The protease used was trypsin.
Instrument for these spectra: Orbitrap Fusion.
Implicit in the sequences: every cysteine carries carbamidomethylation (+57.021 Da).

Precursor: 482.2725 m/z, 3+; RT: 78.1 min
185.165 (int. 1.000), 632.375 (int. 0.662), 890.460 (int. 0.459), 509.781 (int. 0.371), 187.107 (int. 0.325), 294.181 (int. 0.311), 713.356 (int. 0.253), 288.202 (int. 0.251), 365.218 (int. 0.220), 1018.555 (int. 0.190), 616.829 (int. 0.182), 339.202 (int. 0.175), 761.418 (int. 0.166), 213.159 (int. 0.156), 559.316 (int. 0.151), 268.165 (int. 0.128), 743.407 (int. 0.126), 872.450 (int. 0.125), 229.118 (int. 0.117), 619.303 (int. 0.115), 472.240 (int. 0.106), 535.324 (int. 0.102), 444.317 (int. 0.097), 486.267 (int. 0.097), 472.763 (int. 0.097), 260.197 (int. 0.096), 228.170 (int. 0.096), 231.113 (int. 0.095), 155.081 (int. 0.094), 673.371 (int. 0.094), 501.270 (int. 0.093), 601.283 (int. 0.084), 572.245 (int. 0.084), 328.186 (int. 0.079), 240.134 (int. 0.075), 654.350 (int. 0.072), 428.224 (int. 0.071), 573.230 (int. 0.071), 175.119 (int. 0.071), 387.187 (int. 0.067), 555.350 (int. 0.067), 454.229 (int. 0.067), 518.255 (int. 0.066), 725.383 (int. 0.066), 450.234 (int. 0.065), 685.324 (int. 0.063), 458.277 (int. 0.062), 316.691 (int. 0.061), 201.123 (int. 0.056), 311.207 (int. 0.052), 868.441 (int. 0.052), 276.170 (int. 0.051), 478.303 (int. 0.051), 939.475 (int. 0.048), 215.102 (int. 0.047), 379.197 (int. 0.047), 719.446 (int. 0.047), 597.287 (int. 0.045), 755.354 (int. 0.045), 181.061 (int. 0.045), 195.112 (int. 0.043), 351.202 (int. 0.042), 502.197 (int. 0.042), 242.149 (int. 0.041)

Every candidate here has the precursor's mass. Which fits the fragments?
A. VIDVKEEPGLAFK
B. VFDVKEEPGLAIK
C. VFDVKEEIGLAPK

A, VIDVKEEPGLAFK. Matched b and y ions stand at 17 for A, 3 for B and 1 for C.

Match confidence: 99%
Labelled peaks: {"internal-PG": 155.081, "a2": 185.165, "internal-DV-CO": 187.107, "internal-ID-CO": 201.123, "b2": 213.159, "internal-DV": 215.102, "internal-VK": 228.170, "internal-ID": 229.118, "internal-GLA": 242.149, "y5++": 268.165, "y2-H2O": 276.170, "y2": 294.181, "y6++": 316.691, "b3": 328.186, "internal-PGLA": 339.202, "y3": 365.218, "internal-KEE": 387.187, "internal-DVKE": 472.240, "y4": 478.303, "internal-PGLAF": 486.267, "y9-NH3++": 501.270, "y9++": 509.781, "y5": 535.324, "b5": 555.350, "y10++": 559.316, "y11++": 616.829, "y6": 632.375, "y12++": 673.371, "y7-H2O": 743.407, "y7": 761.418, "y8-H2O": 872.450, "y8": 890.460, "y9": 1018.555}